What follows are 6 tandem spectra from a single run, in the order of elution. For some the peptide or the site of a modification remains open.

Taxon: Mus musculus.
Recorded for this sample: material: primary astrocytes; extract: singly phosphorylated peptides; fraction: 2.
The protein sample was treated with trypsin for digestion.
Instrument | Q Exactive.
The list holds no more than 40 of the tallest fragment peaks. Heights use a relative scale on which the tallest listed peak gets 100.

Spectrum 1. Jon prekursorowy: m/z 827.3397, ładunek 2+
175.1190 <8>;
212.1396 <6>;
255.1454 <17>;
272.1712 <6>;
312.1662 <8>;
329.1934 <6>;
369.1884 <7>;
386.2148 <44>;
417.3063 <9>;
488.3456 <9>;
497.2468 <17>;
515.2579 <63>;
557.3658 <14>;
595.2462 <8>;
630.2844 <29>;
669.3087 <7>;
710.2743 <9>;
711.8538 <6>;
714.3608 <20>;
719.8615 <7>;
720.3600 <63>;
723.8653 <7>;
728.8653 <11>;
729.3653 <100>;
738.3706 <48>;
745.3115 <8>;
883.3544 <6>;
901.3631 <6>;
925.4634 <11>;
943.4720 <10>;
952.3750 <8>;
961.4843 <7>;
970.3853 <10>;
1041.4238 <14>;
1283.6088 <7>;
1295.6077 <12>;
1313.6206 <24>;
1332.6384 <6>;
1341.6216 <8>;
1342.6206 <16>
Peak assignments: 175.1190 y1 | 255.1454 y2-17 | 272.1712 y2 | 312.1662 y3-17 | 329.1934 y3 | 369.1884 y4-17 | 386.2148 y4 | 417.3063 b1 | 488.3456 b2 | 497.2468 y5-18 | 515.2579 y5 | 557.3658 b3-98 | 630.2844 y6 | 745.3115 y7 | 901.3631 y9-98
Plausible peptides:
1. (itraq4)-K(itraq4)AS(ph)SS(ph)DDEGGPR - 70%
2. (itraq4)-K(itraq4)AS(ph)S(ph)SDDEGGPR - 30%
Same sequence; the site is what is uncertain.

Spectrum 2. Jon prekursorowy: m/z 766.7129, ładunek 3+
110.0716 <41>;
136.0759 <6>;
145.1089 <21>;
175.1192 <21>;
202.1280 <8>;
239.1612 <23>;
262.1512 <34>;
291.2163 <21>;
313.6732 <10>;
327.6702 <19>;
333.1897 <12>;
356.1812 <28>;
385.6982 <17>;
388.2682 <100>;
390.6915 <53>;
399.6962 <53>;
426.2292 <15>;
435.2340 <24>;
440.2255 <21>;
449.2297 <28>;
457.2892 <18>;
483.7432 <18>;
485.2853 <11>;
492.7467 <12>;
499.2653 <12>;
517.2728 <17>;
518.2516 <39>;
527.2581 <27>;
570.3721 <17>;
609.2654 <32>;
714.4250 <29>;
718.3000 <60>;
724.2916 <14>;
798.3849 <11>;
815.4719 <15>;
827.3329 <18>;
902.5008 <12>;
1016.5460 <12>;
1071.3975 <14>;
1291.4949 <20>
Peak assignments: 110.0716 immonium H | 145.1089 cleaved tag | 291.2163 y1 | 327.6702 b5^2 | 333.1897 b2 | 356.1812 b6^2 | 388.2682 y2 | 390.6915 b7-18^2 | 399.6962 b7^2 | 440.2255 b8-18^2 | 449.2297 b8^2 | 457.2892 y3-98 | 483.7432 b9-18^2 | 492.7467 b9^2 | 499.2653 b4-18 | 517.2728 b4 | 527.2581 b10-18^2 | 570.3721 y4-98 | 714.4250 y6-98 | 798.3849 b7 | 815.4719 y7-98 | 902.5008 y8-98 | 1016.5460 y9-98
Plausible peptides:
1. (itraq4)-STPSHGSVSSLNSTGSLS(ph)PK(itraq4) - 99%

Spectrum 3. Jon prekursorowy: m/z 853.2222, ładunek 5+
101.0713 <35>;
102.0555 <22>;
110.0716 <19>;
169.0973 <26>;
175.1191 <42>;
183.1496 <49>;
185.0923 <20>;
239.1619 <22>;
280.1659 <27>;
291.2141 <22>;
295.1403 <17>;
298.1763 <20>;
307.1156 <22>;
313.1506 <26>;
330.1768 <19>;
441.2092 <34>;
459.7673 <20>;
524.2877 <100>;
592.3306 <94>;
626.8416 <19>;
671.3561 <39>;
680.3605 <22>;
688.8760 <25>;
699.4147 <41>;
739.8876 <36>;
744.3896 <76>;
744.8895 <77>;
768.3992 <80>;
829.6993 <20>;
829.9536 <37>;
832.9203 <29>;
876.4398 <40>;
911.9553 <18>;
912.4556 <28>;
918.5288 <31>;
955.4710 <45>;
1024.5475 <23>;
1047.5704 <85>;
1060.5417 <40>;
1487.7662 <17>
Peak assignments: 101.0713 immonium Q | 102.0555 immonium E | 169.0973 int. PA | 175.1191 y1 | 185.0923 int. PS | 280.1659 int. SPL-18 | 295.1403 int. PSQ-18 | 298.1763 int. SPL | 313.1506 int. PSQ | 441.2092 int. PSQQ | 459.7673 b6^2 | 524.2877 b7^2 | 592.3306 y12^2 | 626.8416 y13-98^2 | 671.3561 b10-18^2 | 680.3605 b10^2 | 699.4147 y7 | 739.8876 y15-98^2 | 744.3896 b11^2 | 744.8895 b11^2+i | 768.3992 y16-98^2 | 832.9203 y17-98^2 | 876.4398 y18-98^2 | 911.9553 y19-98^2 | 912.4556 y19-98^2+i | 918.5288 b6 | 955.4710 y20-98^2 | 1047.5704 b7 | 1060.5417 y22-98^2 | 1487.7662 b11
Plausible peptides:
1. (itraq4)-K(itraq4)ANSTQEPSQQPASSGASPLSASEGPES(ph)PGSSRPSVAGLR - 90%

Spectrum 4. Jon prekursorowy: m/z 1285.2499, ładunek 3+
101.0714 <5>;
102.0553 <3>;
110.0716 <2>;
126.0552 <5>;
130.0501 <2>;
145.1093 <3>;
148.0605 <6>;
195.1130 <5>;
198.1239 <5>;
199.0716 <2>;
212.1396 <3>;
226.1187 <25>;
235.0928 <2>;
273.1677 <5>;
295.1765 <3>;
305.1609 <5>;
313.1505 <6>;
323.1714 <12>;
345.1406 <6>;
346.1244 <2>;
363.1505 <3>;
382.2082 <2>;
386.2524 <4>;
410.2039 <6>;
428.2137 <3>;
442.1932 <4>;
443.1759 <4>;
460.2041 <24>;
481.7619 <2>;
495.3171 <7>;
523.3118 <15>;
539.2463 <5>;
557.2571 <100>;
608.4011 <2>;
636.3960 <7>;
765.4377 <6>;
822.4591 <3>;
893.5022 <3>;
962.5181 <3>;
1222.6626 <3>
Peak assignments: 101.0714 immonium Q | 102.0553 immonium E | 110.0716 immonium H | 130.0501 y1-18 | 145.1093 cleaved tag | 148.0605 y1 | 195.1130 int. PP | 198.1239 int. QP-28 | 226.1187 int. QP | 235.0928 y2 | 273.1677 b1 | 313.1505 int. PQS | 323.1714 int. QPP | 345.1406 y3-18 | 346.1244 y3-17 | 363.1505 y3 | 386.2524 b2 | 410.2039 int. PPQS | 442.1932 y4-18 | 443.1759 y4-17 | 460.2041 y4 | 481.7619 b8-98^2 | 495.3171 a3 | 523.3118 b3 | 539.2463 y5-18 | 557.2571 y5 | 608.4011 a4 | 636.3960 b4 | 765.4377 b5 | 822.4591 b6 | 893.5022 b7 | 962.5181 b8-98
Plausible peptides:
1. (itraq4)-QLHIEGAS(ph)LELSDDDTESK(itraq4)TSDVNDTQPPQSE - 20%
2. (itraq4)-QLHIEGASLELSDDDTESK(itraq4)TS(ph)DVNDTQPPQSE - 20%
3. (itraq4)-QLHIEGASLELSDDDTES(ph)K(itraq4)TSDVNDTQPPQSE - 15%
4. (itraq4)-QLHIEGASLELS(ph)DDDTESK(itraq4)TSDVNDTQPPQSE - 15%
Same sequence; the site is what is uncertain.

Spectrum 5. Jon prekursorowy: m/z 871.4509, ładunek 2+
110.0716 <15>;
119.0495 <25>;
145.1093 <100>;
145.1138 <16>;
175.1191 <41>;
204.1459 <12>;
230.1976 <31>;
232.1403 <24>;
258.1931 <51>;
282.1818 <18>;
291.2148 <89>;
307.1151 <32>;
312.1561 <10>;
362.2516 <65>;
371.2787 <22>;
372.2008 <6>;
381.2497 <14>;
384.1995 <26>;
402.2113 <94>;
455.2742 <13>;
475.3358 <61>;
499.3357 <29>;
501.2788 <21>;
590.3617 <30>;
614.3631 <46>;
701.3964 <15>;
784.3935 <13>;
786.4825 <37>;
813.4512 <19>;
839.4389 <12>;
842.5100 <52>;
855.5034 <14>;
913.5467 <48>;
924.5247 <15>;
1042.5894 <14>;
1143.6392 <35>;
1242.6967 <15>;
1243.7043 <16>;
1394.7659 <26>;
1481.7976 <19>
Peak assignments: 145.1093 cleaved tag | 175.1191 y1 | 204.1459 a1 | 232.1403 b1 | 282.1818 int. API | 381.2497 int. PIAV | 402.2113 b3-98 | 501.2788 b4-98 | 614.3631 y6-18 | 842.5100 y8 | 913.5467 y9 | 1042.5894 y10 | 1143.6392 y11 | 1242.6967 y12 | 1243.7043 y12+i
Plausible peptides:
1. (itraq4)-SS(ph)TVTEAPIAVVTSR - 50%
2. (itraq4)-SST(ph)VTEAPIAVVTSR - 45%
Same sequence; the site is what is uncertain.
Probable second peptide in the scan: (itraq4)-LLQDSS(ph)SPVDLAK(itraq4), charge 2, m/z 870.95; its peaks: 291.2148 y1 | 362.2516 y2 | 371.2787 b2 | 475.3358 y3 | 499.3357 b3 | 590.3617 y4 | 701.3964 b5 | 786.4825 y6

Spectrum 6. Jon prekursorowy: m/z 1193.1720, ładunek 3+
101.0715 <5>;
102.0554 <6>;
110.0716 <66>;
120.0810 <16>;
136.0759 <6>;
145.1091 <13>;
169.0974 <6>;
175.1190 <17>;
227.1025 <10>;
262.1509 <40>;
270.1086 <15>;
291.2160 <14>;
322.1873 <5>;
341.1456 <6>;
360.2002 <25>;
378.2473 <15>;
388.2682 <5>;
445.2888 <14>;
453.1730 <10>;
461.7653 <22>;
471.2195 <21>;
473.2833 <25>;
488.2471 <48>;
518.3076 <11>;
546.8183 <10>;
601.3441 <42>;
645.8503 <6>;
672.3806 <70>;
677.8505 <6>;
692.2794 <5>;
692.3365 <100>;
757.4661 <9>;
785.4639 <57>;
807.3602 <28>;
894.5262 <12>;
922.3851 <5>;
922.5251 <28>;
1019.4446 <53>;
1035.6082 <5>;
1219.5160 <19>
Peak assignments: 101.0715 immonium Q | 102.0554 immonium E | 110.0716 immonium H | 120.0810 immonium F | 145.1091 cleaved tag | 175.1190 y1 | 227.1025 int. EP | 262.1509 y2 | 270.1086 int. PGD | 322.1873 int. ALH | 341.1456 int. PGDA | 360.2002 b2 | 445.2888 a3 | 461.7653 b7^2 | 471.2195 y4-17 | 473.2833 b3 | 488.2471 y4 | 518.3076 b8^2 | 546.8183 b9^2 | 601.3441 b4 | 672.3806 b5 | 677.8505 b11^2 | 692.3365 y6 | 757.4661 a6 | 785.4639 b6 | 807.3602 y7 | 894.5262 a7 | 922.3851 y8 | 922.5251 b7 | 1019.4446 y9 | 1035.6082 b8 | 1219.5160 y11
Plausible peptides:
1. (itraq4)-SQLQALHIGM(ox)DS(ph)SSIGS(ph)GPGDAEPDDGFPESR - 20%
2. (itraq4)-SQLQALHIGM(ox)DSS(ph)SIGS(ph)GPGDAEPDDGFPESR - 20%
3. (itraq4)-SQLQALHIGM(ox)DSSS(ph)IGS(ph)GPGDAEPDDGFPESR - 15%
4. (itraq4)-SQLQALHIGM(ox)DSS(ph)S(ph)IGSGPGDAEPDDGFPESR - 15%
Same sequence; the site is what is uncertain.